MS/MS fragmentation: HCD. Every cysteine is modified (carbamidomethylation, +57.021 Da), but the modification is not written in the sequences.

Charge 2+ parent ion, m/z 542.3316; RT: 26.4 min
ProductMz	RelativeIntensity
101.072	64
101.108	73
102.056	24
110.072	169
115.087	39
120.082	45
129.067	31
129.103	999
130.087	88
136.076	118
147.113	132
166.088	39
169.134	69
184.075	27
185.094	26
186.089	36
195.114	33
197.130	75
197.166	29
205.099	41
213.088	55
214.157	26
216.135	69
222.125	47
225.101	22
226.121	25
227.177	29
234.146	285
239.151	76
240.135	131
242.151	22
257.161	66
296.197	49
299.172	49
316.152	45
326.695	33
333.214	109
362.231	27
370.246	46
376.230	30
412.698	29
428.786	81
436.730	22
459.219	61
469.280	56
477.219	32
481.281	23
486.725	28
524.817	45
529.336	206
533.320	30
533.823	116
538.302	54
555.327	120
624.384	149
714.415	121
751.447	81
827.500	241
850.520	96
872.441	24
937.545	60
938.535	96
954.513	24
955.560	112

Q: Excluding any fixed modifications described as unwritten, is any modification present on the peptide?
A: No, none.

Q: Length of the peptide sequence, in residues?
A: 10 residues long.

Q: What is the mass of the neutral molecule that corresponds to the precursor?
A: 1082.649 Da, from (m/z − 1.00728) × 2.

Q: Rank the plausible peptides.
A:
1. KQLGQPVVSK [confident]

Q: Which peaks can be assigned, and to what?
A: 129.10: y1-18 | 234.15: y2 | 827.50: y8 | 529.34: y5 | 147.11: y1 | 240.14: b2-17 | 714.42: y7 | 555.33: b5 | 533.82: precursor-17^2+ | 955.56: y9 | 333.21: y3 | 850.52: b8 | 938.54: y9-17 | 130.09: y1-17 | 751.45: b7 | 239.15: b2-18 | 197.13: int. PV | 101.11: a1 | 169.13: int. PV-28 | 216.14: y2-18 | 257.16: b2 | 101.07: immonium Q | 937.55: b9 | 469.28: b9^2+ | 538.30: b5-17 | 299.17: int. QLG | 296.20: int. PVV | 370.25: b3 | 186.09: int. GQ | 326.70: b6^2+ | 533.32: precursor-18^2+ | 376.23: b7^2+ | 214.16: int. QL-28 | 226.12: int. QP | 242.15: int. QL

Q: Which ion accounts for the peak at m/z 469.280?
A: The peak at m/z 469.280 is b9^2+: the first 9 residues (KQLGQPVVS), charge 2+.